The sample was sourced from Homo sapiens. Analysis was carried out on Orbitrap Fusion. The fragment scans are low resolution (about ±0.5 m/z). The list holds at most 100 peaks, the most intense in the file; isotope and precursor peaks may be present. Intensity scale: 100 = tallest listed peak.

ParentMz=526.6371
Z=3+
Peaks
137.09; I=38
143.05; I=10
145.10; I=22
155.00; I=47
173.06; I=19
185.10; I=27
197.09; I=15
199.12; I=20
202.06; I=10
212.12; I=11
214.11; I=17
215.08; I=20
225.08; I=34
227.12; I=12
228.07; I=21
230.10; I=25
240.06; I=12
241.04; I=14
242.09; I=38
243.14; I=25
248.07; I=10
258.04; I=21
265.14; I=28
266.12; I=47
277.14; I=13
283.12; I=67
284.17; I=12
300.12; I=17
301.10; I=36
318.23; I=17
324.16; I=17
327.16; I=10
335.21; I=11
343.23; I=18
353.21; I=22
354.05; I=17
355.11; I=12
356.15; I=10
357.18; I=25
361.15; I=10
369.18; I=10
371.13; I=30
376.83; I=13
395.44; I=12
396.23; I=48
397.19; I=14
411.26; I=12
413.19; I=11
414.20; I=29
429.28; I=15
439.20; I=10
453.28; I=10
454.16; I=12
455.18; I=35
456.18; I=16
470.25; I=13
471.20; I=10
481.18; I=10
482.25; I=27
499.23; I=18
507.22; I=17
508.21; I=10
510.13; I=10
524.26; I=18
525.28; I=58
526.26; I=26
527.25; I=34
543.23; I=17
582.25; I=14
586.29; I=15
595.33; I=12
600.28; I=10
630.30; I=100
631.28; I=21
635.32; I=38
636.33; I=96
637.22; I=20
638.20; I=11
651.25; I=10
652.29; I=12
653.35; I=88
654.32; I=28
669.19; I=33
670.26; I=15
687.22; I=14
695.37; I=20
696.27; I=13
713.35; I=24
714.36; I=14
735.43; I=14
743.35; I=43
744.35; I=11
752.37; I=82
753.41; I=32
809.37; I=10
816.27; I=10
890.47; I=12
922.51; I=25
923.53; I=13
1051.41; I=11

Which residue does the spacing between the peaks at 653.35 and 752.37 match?
The difference is 99.02, which corresponds to valine (V), residue mass 99.07.

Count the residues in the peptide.
Peptide length = 14 residues.

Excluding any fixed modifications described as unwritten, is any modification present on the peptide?
Yes. Modification(s): a heavy SILAC label on K14.

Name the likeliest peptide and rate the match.
ATQLLEGLVQELQK[Label:13C(6)15N(2)]
Match probability: 99%

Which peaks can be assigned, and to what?
y1-H2O: 137.09
a2: 145.10
y1: 155.00
b2: 173.06
y2-H2O: 265.14
y2-NH3: 266.12
y2: 283.12
b3: 301.10
b7^2+: 357.18
y3: 396.23
b4: 414.20
y4-H2O: 507.22
y5-NH3: 636.33
y5-NH3 iso1: 637.22
y5: 653.35
y5 iso1: 654.32
b7: 713.35
b7 iso1: 714.36
y6: 752.37
y6 iso1: 753.41
y8: 922.51
y8 iso1: 923.53